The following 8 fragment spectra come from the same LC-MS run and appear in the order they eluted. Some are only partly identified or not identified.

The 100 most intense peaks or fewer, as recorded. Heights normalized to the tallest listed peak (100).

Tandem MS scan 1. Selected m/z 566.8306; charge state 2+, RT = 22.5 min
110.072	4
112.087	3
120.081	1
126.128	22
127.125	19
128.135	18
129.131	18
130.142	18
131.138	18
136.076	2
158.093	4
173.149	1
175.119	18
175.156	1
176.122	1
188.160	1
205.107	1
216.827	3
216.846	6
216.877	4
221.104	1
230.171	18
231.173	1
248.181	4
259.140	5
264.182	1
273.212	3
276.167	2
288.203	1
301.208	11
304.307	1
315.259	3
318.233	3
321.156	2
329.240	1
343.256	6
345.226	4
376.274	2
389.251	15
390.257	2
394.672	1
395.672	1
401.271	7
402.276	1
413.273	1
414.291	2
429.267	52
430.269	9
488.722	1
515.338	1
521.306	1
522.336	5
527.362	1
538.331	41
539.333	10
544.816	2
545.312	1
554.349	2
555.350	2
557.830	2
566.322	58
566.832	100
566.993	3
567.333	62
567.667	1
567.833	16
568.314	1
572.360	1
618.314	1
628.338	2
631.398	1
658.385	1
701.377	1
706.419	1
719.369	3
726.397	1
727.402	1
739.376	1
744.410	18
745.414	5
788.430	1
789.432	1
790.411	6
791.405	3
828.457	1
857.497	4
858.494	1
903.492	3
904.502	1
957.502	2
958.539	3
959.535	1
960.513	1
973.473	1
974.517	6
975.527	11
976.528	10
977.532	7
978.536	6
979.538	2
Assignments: 112.087 immonium R-NH3; 126.128 reporter ion; 127.125 reporter ion; 128.135 reporter ion; 129.131 reporter ion; 130.142 reporter ion; 131.138 reporter ion; 158.093 y1-NH3; 175.119 y1; 176.122 y1 isotope; 230.171 tag ion; 231.173 tag ion isotope; 259.140 y2-NH3; 276.167 y2; 315.259 a1; 343.256 b1; 389.251 y3; 390.257 y3 isotope; 414.291 b2; 515.338 b3; 554.349 b4-H2O; 557.830 p-H2O++; 566.832 p++; 567.333 p++ isotope; 567.833 p++ 2nd isotope; 572.360 b4; 618.314 y6; 719.369 y7; 726.397 b6-H2O; 727.402 b6-H2O isotope; 744.410 b6; 745.414 b6 isotope; 790.411 y8; 857.497 b7; 858.494 b7 isotope; 958.539 b8; 959.535 b8 isotope
ID: (+229.16)-LATGGDITR (0.99)
Calculated monoisotopic mass: 1131.6451 Da
Error: +1.4 ppm
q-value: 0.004
Protein: Serine/threonine-protein kinase OSR1 (Oxsr1, A0A8I5ZNK2)
Protein positions: 171-179
Order not shown by the fragments: G5-D6

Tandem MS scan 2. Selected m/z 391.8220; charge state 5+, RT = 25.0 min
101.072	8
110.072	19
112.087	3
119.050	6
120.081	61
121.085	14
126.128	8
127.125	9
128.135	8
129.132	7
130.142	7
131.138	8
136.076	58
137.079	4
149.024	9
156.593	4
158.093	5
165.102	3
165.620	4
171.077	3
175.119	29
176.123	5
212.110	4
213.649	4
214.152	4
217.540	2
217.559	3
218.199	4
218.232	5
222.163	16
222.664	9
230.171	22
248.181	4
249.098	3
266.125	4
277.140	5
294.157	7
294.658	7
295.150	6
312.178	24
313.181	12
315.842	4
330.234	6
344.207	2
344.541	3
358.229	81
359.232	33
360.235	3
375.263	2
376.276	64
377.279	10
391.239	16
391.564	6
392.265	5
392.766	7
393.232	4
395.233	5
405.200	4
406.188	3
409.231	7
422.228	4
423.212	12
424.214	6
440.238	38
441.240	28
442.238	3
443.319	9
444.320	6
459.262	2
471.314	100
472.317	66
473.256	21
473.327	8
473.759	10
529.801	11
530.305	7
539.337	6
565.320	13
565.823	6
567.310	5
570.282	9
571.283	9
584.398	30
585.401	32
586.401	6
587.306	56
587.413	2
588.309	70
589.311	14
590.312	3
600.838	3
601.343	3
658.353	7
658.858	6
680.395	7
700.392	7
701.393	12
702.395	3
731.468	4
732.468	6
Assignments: 101.072 immonium Q; 110.072 immonium H; 126.128 reporter ion; 127.125 reporter ion; 128.135 reporter ion; 129.132 reporter ion; 130.142 reporter ion; 131.138 reporter ion; 136.076 immonium Y; 137.079 immonium Y isotope; 230.171 tag ion; 315.842 b6+++; 376.276 y1; 377.279 y1 isotope; 409.231 b5++; 473.256 b6++; 473.759 b6++ isotope; 529.801 b7++; 530.305 b7++ isotope; 539.337 y2; 565.320 b8++; 565.823 b8++ isotope; 567.310 b3; 600.838 b9++; 601.343 b9++ isotope; 658.353 b10++; 658.858 b10++ isotope; 680.395 b4
ID: (+229.16)-AQ(+0.98)HLHQLAADTYK(+229.16) (0.95)
Calculated monoisotopic mass: 1954.0678 Da
Error: +3.0 ppm
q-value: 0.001
Protein: Somatotropin (Gh1, P01244)
Protein positions: 43-55
Order not shown by the fragments: A1-H3

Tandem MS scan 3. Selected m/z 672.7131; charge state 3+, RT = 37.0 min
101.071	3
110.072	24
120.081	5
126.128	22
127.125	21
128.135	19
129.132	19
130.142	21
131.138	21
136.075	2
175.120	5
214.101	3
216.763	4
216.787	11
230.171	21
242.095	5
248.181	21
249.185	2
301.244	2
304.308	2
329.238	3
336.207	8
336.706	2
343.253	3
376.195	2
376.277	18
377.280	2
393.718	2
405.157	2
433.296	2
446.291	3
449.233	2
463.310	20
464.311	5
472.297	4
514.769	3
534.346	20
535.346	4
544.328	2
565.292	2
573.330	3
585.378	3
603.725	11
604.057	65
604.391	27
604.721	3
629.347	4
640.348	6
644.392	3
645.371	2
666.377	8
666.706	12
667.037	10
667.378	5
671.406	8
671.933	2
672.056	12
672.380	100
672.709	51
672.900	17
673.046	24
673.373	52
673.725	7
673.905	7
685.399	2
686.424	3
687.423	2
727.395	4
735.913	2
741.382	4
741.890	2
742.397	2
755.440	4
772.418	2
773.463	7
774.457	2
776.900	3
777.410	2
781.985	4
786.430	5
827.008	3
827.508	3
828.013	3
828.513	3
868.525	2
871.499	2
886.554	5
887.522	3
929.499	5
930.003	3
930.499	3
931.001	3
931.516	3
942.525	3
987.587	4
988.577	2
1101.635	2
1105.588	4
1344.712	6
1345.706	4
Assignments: 101.071 immonium Q; 110.072 immonium H; 126.128 reporter ion; 127.125 reporter ion; 128.135 reporter ion; 129.132 reporter ion; 130.142 reporter ion; 131.138 reporter ion; 230.171 tag ion; 336.207 y4++; 336.706 y4++ isotope; 343.253 b1; 376.277 y1; 377.280 y1 isotope; 393.718 y5++; 449.233 y6-NH3++; 463.310 y2; 464.311 y2 isotope; 472.297 b2; 514.769 y7++; 534.346 y3; 535.346 y3 isotope; 565.292 y8++; 585.378 b3; 666.377 p-H2O+++; 666.706 p-NH3+++; 667.037 p-NH3+++ isotope; 672.380 p+++; 672.709 p+++ isotope; 673.046 p+++ 2nd isotope; 686.424 b4; 687.423 b4 isotope; 741.382 b11++; 741.890 b11++ isotope; 742.397 b11++ 2nd isotope; 755.440 b5-H2O; 772.418 y12++; 773.463 b5; 776.900 b12++; 786.430 y5; 868.525 b6-H2O; 886.554 b6; 987.587 b7; 1101.635 b8; 1344.712 b10; 1345.706 b10 isotope
ID: (+229.16)-LEITSLTNQDHASK(+229.16) as its M+1 isotope (0.99)
Calculated monoisotopic mass: 2014.1101 Da
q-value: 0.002
Protein: eIF-2-alpha kinase GCN2 (Eif2ak4, D4A7V9)
Protein positions: 201-214
Order not shown by the fragments: none

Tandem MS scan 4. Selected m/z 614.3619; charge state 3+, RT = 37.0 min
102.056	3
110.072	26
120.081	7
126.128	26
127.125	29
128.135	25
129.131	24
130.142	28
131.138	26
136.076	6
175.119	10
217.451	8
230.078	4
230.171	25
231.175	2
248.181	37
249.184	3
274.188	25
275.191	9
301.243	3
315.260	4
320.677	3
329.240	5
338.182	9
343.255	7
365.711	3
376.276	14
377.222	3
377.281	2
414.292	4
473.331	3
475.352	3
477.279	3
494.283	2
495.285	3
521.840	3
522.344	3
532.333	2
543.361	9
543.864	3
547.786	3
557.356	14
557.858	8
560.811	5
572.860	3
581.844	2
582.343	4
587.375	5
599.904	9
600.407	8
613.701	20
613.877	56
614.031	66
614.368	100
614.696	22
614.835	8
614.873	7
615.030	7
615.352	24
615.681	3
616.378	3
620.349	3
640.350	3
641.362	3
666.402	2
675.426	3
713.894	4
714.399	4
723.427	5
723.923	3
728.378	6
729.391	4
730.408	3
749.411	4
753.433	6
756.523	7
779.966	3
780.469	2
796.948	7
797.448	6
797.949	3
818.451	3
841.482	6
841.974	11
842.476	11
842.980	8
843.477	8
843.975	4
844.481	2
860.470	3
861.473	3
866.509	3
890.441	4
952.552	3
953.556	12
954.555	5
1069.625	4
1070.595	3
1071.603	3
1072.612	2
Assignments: 102.056 immonium E; 110.072 immonium H; 126.128 reporter ion; 127.125 reporter ion; 128.135 reporter ion; 129.131 reporter ion; 130.142 reporter ion; 131.138 reporter ion; 230.171 tag ion; 231.175 tag ion isotope; 320.677 b3++; 376.276 y1; 377.222 b4++; 377.281 y1 isotope; 620.349 y3; 640.350 b3; 753.433 b4; 818.451 y5; 866.509 b5; 1069.625 y8-H2O; 1070.595 y8-NH3; 1071.603 y8-NH3 isotope; 1072.612 y8-NH3 2nd isotope
ID: (+229.16)-HC(+57.02)LLIVGPTEDK(+229.16) as its M+1 isotope (0.90)
Calculated monoisotopic mass: 1839.0330 Da
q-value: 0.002
Protein: Chaperone Ric-8B (Ric8b, Q80ZG0)
Protein positions: 262-273
Order not shown by the fragments: H1-L3, V6-G7, P8-T9, E10-D11

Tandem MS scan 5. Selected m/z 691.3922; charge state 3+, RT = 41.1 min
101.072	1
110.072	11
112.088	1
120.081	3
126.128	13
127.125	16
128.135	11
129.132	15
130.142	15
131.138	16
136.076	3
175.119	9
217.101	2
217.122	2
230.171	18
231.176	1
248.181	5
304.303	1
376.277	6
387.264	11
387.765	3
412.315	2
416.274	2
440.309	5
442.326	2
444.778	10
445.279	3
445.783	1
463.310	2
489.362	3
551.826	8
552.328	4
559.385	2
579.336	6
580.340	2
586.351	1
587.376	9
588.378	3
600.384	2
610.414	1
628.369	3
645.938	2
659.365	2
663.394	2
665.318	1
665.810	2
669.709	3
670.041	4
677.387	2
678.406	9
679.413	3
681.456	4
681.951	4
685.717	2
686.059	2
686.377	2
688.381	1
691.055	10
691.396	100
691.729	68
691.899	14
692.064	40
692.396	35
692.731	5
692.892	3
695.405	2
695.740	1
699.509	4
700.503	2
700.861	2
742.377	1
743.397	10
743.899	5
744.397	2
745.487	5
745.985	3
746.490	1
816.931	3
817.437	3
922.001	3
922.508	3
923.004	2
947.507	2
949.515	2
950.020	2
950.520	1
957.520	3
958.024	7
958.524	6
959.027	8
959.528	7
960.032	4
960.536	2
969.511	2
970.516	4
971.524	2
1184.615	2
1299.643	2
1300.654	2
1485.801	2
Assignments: 101.072 immonium Q; 112.088 immonium R-NH3; 120.081 immonium F; 126.128 reporter ion; 127.125 reporter ion; 128.135 reporter ion; 129.132 reporter ion; 130.142 reporter ion; 131.138 reporter ion; 175.119 y1; 230.171 tag ion; 231.176 tag ion isotope; 387.264 y4++; 387.765 y4++ isotope; 412.315 a2; 440.309 b2; 444.778 y5++; 445.279 y5++ isotope; 445.783 y5++ 2nd isotope; 551.826 y7++; 552.328 y7++ isotope; 559.385 a3; 587.376 b3; 588.378 b3 isotope; 685.717 p-NH3+++; 743.397 y11++; 743.899 y11++ isotope; 744.397 y11++ 2nd isotope; 816.931 y12++; 817.437 y12++ isotope; 970.516 b7; 971.524 b7 isotope; 1184.615 b9; 1299.643 b10; 1300.654 b10 isotope; 1485.801 y11
ID: (+229.16)-PLFPGNDVDDQLK(+229.16)R (0.99)
Calculated monoisotopic mass: 2071.1468 Da
Error: +3.9 ppm
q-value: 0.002
Protein: Cyclin-dependent kinase 5 (Cdk5, Q03114)
Protein positions: 201-214
Order not shown by the fragments: P1-L2, P4-D7, V8-D9, Q11-K13

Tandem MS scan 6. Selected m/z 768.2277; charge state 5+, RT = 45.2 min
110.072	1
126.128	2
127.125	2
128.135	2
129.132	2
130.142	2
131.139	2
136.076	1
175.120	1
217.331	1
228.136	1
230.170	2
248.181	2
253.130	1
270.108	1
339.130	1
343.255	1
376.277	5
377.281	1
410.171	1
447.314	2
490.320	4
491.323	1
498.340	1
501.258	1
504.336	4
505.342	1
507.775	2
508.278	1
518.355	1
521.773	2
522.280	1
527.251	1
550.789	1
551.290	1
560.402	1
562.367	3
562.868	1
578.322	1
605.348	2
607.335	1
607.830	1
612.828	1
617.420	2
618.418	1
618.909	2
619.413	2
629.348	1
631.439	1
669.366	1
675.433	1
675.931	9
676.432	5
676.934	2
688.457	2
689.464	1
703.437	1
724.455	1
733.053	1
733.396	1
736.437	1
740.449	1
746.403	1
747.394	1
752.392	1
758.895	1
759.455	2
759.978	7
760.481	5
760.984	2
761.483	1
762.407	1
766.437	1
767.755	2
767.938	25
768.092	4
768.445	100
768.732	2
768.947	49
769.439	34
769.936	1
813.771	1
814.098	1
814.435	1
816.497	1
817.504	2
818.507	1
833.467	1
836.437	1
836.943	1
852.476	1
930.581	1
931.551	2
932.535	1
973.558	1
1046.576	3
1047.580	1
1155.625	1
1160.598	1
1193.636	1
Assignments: 126.128 reporter ion; 127.125 reporter ion; 128.135 reporter ion; 129.132 reporter ion; 130.142 reporter ion; 131.139 reporter ion; 230.170 tag ion; 270.108 int. PDG; 376.277 y1; 377.281 y1 isotope; 498.340 b5++; 504.336 y2; 505.342 y2 isotope; 527.251 int. PDGSAV; 562.367 b6++; 562.868 b6++ isotope; 617.420 y3; 618.418 y3 isotope; 618.909 b7++; 619.413 b7++ isotope; 629.348 y9-NH3++; 675.931 b8++; 676.432 b8++ isotope; 676.934 b8++ 2nd isotope; 688.457 y4; 689.464 y4 isotope; 724.455 b9++; 759.978 b10++; 760.481 b10++ isotope; 760.984 b10++ 2nd isotope; 761.483 b10++ 3rd isotope; 817.504 y5; 818.507 y5 isotope; 930.581 y6; 973.558 b15++
ID: (+229.16)-K(+229.16)PTPIQLNPAPDGSAVNGTSSAETNLEALQK(+229.16) as its M+1 isotope (0.65); or (+229.16)-K(+229.16)PTPIQLNPAPDGSAVN(+0.98)GTSSAETNLEALQK(+229.16) (0.35)
The 1 Da shift has two readings: isotope or deamidation.
Protein: Dual specificity mitogen-activated protein kinase kinase 1 (Map2k1, Q01986)
Protein positions: 5-35

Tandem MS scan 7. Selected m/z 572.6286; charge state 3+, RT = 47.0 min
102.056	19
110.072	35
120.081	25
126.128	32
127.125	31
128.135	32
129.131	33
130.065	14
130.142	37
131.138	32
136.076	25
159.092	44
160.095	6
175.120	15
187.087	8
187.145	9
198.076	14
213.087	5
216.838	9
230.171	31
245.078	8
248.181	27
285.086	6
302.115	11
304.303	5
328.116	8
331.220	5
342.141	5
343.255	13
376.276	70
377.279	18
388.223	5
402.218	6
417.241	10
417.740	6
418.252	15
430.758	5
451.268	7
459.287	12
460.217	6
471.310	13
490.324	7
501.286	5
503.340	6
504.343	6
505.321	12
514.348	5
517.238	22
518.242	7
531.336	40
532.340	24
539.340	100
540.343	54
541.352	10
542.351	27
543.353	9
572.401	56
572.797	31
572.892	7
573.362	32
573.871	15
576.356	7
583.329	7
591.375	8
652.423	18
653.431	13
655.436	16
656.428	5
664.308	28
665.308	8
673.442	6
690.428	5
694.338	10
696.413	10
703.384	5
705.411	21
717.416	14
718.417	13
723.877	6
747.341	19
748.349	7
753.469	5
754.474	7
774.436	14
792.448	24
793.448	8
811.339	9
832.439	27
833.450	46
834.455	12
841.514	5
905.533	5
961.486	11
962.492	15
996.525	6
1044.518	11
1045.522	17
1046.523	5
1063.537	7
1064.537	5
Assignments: 120.081 immonium F; 126.128 reporter ion; 127.125 reporter ion; 128.135 reporter ion; 129.131 reporter ion; 130.142 reporter ion; 131.138 reporter ion; 175.120 y1; 230.171 tag ion; 342.141 y3-NH3; 343.255 b1; 460.217 y4; 490.324 b2; 517.238 y5; 518.242 y5 isotope; 591.375 b3; 664.308 y6; 665.308 y6 isotope; 705.411 b4; 747.341 y7-CH4SO; 748.349 y7-CH4SO isotope; 774.436 b5-H2O; 792.448 b5; 793.448 b5 isotope; 811.339 y7; 905.533 b6
ID: (+229.16)-IFTNSLM(+15.99)FGTS(-18.01)DR (0.55); or (+229.16)-IFTNSLM(+15.99)FGTSD(-18.01)R (0.30)
Positional isomers that this scan does not fully resolve.
Protein: Somatotropin (Gh1, P01244)
Protein positions: 121-133

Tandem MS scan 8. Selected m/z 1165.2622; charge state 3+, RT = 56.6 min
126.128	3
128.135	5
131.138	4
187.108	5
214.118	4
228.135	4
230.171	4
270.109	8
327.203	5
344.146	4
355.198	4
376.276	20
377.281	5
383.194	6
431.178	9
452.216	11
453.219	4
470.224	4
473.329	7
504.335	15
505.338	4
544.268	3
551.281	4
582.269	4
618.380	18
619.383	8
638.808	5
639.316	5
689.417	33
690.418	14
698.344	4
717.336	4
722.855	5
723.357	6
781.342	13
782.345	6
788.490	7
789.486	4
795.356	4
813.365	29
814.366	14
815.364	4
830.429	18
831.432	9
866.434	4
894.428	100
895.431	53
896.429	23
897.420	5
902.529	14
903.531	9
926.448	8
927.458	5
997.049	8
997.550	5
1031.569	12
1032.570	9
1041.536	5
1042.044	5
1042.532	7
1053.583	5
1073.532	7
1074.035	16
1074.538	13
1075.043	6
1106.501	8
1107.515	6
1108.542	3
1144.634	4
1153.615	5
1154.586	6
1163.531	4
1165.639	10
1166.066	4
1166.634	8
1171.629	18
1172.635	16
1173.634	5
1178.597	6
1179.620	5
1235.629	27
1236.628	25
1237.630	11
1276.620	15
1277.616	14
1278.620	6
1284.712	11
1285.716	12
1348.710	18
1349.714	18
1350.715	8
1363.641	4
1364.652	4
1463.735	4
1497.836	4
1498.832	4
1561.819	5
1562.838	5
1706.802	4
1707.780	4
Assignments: 126.128 reporter ion; 128.135 reporter ion; 131.138 reporter ion; 187.108 int. SV; 214.118 int. NV; 228.135 int. LN; 230.171 tag ion; 270.109 int. PDG; 327.203 int. LNV; 344.146 int. VED; 376.276 y1; 377.281 y1 isotope; 383.194 int. LPDG; 431.178 int. SVED; 470.224 int. PDGLS; 504.335 y2; 505.338 y2 isotope; 618.380 y3; 619.383 y3 isotope; 689.417 y4; 690.418 y4 isotope; 781.342 b5; 782.345 b5 isotope; 788.490 y5; 789.486 y5 isotope; 866.434 a6; 894.428 b6; 895.431 b6 isotope; 896.429 b6 2nd isotope; 902.529 y6; 903.531 y6 isotope; 1031.569 y7; 1032.570 y7 isotope; 1106.501 b8; 1163.531 b9; 1171.629 y9-CH4SO; 1172.635 y9-CH4SO isotope; 1173.634 y9-CH4SO 2nd isotope; 1178.597 y8; 1235.629 y9; 1236.628 y9 isotope; 1237.630 y9 2nd isotope; 1276.620 b10; 1277.616 b10 isotope; 1278.620 b10 2nd isotope; 1284.712 y10-CH4SO; 1285.716 y10-CH4SO isotope; 1348.710 y10; 1349.714 y10 isotope; 1350.715 y10 2nd isotope; 1363.641 b11; 1364.652 b11 isotope; 1561.819 y12; 1706.802 b14
ID: (+229.16)-GMM(+31.99)EALPDGLSVEDILNVLGM(+15.99)ENVANQK(+229.16) (0.45); or (+229.16)-GM(+31.99)MEALPDGLSVEDILNVLGM(+15.99)ENVANQK(+229.16) (0.40)
Positional isomers that this scan does not fully resolve.

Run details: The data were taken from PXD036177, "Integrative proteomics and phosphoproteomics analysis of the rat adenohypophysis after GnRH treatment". Taxonomy: Rattus norvegicus. Digestion protease: trypsin. Note that the data were acquired on Q Exactive HF with HCD fragmentation.